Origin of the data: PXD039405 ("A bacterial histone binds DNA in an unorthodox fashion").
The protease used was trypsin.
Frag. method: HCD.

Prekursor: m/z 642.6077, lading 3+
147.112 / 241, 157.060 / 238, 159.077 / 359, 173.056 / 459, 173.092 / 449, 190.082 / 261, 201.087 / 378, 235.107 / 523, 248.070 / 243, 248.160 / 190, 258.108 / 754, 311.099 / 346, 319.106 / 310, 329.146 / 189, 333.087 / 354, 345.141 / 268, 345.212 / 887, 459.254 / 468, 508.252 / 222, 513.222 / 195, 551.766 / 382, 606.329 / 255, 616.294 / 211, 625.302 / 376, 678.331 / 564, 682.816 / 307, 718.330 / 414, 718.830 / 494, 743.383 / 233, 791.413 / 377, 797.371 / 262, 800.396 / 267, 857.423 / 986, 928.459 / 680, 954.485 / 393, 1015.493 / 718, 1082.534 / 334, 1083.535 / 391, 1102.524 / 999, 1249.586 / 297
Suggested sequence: GDC[Carbamidomethyl]SAADFSSAGGHFNPTK
Probability: 99%
Modified residues: carbamidomethylation on C3; Precursor mass error: +0.1 ppm; Explained intensity: 75%; Backbone bonds with an ion: 16 of 18; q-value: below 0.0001; Measured neutral mass: 1924.801 Da; Stretches of unproven order: G1-D2, S4-A5
Fragment ions: {"y1": 147.112, "int. SA": 159.077, "b2": 173.056, "int. FS": 235.107, "int. C[Carbamidomethyl]S": 248.070, "y2": 248.160, "int. AAD": 258.108, "int. C[Carbamidomethyl]SA": 319.106, "b3": 333.087, "int. SAAD": 345.141, "y3": 345.212, "y4": 459.254, "y10²⁺": 508.252, "y11²⁺": 551.766, "y5": 606.329, "y12-H2O²⁺": 616.294, "y12²⁺": 625.302, "y13²⁺": 682.816, "y14²⁺": 718.330, "y14²⁺ iso1": 718.830, "y6": 743.383, "y16²⁺": 797.371, "y7": 800.396, "y8": 857.423, "y9": 928.459, "y10": 1015.493, "y11": 1102.524, "y12": 1249.586}